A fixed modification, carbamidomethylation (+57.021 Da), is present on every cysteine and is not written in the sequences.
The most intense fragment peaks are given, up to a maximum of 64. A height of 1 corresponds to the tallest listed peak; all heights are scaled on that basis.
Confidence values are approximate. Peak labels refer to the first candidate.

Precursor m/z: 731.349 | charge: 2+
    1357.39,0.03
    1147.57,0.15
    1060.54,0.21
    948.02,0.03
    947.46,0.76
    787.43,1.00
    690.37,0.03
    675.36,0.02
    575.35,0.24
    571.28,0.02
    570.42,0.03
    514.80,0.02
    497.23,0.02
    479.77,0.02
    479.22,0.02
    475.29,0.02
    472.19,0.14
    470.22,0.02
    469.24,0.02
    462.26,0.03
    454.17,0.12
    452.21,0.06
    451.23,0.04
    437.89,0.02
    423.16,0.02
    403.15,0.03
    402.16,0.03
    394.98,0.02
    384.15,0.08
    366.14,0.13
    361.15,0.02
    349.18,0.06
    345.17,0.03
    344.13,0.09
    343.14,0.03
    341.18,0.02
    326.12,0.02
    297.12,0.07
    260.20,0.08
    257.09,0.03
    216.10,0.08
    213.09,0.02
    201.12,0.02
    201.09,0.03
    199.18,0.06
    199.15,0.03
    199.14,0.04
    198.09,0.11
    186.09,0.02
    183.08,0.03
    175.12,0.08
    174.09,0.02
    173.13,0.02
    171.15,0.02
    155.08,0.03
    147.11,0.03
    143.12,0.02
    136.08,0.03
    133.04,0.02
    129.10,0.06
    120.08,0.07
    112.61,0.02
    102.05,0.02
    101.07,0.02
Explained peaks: a1 102.05, Imm-C(cam) 133.04, internal-SL-CO 173.13, y1 175.12, b2-H2O 183.08, internal-AN 186.09, b2 201.09, internal-SL 201.12, internal-PD 213.09, b3-H2O 297.12, internal-SLC-H2O 343.14, y3 349.18, internal-SLC 361.15, b4-H2O 384.15, b4 402.16, y4 462.26, b5-H2O 497.23, y5 575.35, y6 690.37, y7 787.43, y8 947.46, y9 1060.54, y10 1147.57
Sequence: EANSLCPDLLSSR
Probability: 0.99
Modifications: only the fixed ones | Formula: C59H100N18O23S | Monoisotopic mass: 1460.6929 Da | Matched intensity: 64% | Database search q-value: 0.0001 | Protein match: Putative ribonuclease z, chloroplast (A0A3Q0KQ79) | Measured neutral mass: 1460.683 Da | Residues the ladder does not order: E1-A2

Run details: Source species: Schistosoma mansoni. Reanalysis of shotgun proteomics data from dissected esophageal fragments of adult Schistosoma mansoni worms, aimed at characterising esophageal gland proteins (such as MEG proteins) as potential vaccine antigens. The original design compared esophageal fragments with the posterior male body as a reference proteome. Dissected worm fragments were sonicated, denatured with RapiGest, reduced, alkylated and trypsin-digested; 700 ng of peptides per run were separated over a 90 min gradient on a Q Exactive HF in positive mode with Top16 DDA. Experimental condition: material: esophageal fragment of adult worm; time: adult, 45 days after mouse infection. Digestion was done with trypsin. MS/MS acquired on Q Exactive HF.